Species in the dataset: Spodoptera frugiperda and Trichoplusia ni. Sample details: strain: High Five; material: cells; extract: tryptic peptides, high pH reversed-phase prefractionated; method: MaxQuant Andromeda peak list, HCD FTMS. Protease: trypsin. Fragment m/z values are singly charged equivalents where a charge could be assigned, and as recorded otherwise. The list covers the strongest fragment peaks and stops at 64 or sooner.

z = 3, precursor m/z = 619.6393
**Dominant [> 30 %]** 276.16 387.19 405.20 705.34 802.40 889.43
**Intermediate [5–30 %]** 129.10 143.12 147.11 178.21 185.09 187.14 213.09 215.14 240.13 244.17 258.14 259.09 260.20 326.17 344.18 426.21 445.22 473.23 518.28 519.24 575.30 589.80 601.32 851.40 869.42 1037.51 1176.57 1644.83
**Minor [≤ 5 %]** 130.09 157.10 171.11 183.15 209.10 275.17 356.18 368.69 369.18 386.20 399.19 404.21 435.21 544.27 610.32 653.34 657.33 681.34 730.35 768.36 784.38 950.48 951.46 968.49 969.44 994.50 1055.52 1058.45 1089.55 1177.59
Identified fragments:
* 147.11 = y1 +K
* 275.17 = y2 +Q
* 404.21 = y3 +E
* 519.24 = y4 +D
* 705.34 = y6 +SV
* 802.40 = y7 +P
* 889.43 = y8 +S
* 445.22 = y8 2+
* 1089.55 = y10 +TV
* 1176.57 = y11 +S
* 657.33 = y12 2+ +H
* 1644.83 = y15 +LFA
* 213.09 = b2 +DP
* 326.17 = b3 +L
* 544.27 = b5 +FA
* 681.34 = b6 +H
* 768.36 = b7 +S
* 869.42 = b8 +T
* 435.21 = b8 2+
* 968.49 = b9 +V
* 1055.52 = b10 +S
* 129.10 = y1-H2O
* 130.09 = y1-NH3
* 258.14 = y2-NH3
* 386.20 = y3-H2O
* 387.19 = y3-NH3
* 784.38 = y7-H2O
* 851.40 = b8-H2O
* 426.21 = b8-H2O 2+
* 950.48 = b9-H2O
* 1037.51 = b10-H2O
* 185.09 = a2
* 653.34 = a6
* 209.10 = internal AH
Potential peptides:
1) DPLFAHSTVSPSVDEQK (very high, 99%)
Calculated monoisotopic mass: 1855.8952 Da | Intensity explained: 60% | Bond coverage: 13 of 16 | Order taken from the database: D1-P2, F4-A5, S12-V13